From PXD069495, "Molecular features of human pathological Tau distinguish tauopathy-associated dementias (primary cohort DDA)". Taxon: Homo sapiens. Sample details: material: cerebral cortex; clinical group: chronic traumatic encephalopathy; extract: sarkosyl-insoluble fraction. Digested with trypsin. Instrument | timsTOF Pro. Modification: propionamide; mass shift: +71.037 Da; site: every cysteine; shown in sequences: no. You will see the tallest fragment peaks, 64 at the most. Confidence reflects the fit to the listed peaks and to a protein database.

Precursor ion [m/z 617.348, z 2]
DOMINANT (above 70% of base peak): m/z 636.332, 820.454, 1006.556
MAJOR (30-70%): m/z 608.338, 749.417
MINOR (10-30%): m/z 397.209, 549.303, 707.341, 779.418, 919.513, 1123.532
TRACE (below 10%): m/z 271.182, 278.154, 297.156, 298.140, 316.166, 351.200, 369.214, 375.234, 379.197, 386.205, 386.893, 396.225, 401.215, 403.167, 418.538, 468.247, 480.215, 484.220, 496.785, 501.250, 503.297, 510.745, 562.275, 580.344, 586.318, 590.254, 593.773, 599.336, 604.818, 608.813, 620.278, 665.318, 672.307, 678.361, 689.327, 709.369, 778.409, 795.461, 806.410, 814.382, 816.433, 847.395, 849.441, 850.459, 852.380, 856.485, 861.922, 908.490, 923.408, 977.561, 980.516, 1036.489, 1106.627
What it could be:
#1 QVSVALSSSSIR: confident
Monoisotopic mass: 1232.6725 Da
Matched intensity: 63%
Bond coverage: 7 of 11
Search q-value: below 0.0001
From protein: NudC domain-containing protein 3 (NUDCD3, Q8IVD9)
Protein positions: 214-225
Species: Homo sapiens
Neutral mass: 1232.681 Da
Order taken from the database: Q1-V2, S10-R12
Assignments: 375.234 = y3 | 549.303 = y5 | 636.332 = y6 | 749.417 = y7 | 820.454 = y8 | 919.513 = y9 | 1006.556 = y10 | 297.156 = b3-H2O | 298.140 = b3-NH3 | 396.225 = b4-H2O | 397.209 = b4-NH3 | 468.247 = b5-NH3 | 580.344 = b6-H2O | 608.338 = parent-H2O++